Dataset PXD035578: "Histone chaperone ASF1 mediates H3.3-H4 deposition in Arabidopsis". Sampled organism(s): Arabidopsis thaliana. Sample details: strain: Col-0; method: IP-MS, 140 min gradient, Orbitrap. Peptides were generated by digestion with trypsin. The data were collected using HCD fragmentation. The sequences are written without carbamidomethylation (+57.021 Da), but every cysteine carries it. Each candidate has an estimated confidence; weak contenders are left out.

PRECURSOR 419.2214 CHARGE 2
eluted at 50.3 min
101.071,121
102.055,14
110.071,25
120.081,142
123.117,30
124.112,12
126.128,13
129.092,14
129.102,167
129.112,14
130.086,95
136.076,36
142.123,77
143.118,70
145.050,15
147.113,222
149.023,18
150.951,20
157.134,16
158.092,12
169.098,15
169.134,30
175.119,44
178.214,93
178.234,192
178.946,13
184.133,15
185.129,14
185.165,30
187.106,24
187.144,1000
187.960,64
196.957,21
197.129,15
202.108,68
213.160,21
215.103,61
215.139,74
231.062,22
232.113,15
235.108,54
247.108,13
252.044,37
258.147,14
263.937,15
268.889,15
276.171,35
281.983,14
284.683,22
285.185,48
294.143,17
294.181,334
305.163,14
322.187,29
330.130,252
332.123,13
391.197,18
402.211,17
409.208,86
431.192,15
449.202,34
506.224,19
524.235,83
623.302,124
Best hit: TIVDDFK
Certainty: 99%
Mods: none
Molecular formula: C38H60N8O13
Calculated mass: 836.4280 Da
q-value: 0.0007
Peak labels:
187.144: a2
294.181: y2
330.130: internal VDD
147.113: y1
129.102: y1-18
120.081: imm(F)
623.302: y5
130.086: y1-17
409.208: y3
524.235: y4
215.139: b2
215.103: internal VD
276.171: y2-18
185.165: internal IV-28
187.106: internal VD-28
231.062: internal DD
213.160: internal IV
506.224: y4-18
391.197: y3-18
197.129: b2-18